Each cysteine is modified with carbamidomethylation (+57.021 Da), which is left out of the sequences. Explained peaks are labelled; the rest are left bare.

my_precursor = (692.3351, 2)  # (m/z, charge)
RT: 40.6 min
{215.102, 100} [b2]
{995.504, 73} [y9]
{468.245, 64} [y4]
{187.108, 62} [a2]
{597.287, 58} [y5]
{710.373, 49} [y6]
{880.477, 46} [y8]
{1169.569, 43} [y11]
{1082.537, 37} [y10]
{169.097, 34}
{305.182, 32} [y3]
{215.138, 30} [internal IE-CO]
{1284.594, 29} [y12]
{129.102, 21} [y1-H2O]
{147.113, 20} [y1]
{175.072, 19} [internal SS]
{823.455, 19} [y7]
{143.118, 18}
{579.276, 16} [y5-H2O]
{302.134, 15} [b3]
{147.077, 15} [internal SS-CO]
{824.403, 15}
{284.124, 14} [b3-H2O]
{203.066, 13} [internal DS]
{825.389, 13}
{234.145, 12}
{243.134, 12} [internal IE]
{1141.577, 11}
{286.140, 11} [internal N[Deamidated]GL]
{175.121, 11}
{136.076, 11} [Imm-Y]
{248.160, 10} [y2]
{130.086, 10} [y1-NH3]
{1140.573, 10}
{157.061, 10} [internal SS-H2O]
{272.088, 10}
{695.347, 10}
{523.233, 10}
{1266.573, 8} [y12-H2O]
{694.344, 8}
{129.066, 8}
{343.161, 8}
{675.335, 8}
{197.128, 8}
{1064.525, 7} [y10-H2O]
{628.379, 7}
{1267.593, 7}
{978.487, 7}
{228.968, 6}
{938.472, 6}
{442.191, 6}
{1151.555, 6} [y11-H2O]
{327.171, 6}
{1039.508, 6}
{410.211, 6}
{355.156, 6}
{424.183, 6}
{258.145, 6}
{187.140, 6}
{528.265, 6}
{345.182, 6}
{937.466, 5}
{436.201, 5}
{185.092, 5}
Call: VDSSN[Deamidated]GLIEYGTK 99%
Mods: deamidation on N5; Matched intensity: 74%; Cleavages seen: 12 of 12; Residues the ladder does not order: none

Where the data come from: Conditions of this sample: organism: Metallosphaera javensis; material: whole cells; treatment: none (host monoculture). Cleaved with trypsin. Measured on Orbitrap Exploris 480 (HCD).